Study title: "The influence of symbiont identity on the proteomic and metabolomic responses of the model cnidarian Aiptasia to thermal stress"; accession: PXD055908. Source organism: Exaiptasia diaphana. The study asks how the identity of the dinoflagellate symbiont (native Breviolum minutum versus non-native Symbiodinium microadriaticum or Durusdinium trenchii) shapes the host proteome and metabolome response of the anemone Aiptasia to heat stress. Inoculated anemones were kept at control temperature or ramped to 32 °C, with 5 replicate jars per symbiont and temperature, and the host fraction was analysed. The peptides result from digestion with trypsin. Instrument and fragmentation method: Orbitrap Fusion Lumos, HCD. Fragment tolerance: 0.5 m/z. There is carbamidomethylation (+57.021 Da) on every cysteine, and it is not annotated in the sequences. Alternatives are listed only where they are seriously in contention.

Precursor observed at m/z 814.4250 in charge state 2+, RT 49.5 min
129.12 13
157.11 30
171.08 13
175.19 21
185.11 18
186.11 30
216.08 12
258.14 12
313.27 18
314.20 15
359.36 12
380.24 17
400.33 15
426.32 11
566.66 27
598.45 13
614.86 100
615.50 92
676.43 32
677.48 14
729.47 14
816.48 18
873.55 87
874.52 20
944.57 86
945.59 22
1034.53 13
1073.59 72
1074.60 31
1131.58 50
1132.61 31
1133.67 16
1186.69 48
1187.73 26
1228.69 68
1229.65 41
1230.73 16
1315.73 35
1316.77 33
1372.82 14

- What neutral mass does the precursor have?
  Subtract 1.00728 from the m/z and multiply the result by 2: 1626.835 Da.

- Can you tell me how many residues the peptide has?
  It contains 15 residues.

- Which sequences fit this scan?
    ALQSPPNEDGAFLIR (prob. 99%)

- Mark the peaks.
  a2 or y1-H2O 157.11 | y1 175.19 | b2 185.11 | b3 313.27 | b4 400.33 | y10++ 566.66 | y11++ 614.86 | y6 676.43 | y6 M+1 677.48 | y9 1034.53 | y10 1131.58 | y10 M+1 1132.61 | y11 1228.69 | y11 M+1 1229.65 | y12 1315.73 | y12 M+1 1316.77

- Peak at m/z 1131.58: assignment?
  m/z 1131.58 corresponds to y10, i.e. the last 10 residues (PNEDGAFLIR), charge 1+.

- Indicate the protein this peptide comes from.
  Tyrosine-protein kinase (A0A913YB70), residues 140 to 154.

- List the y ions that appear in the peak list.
  y1, y6, y9, y10, y11 and y12.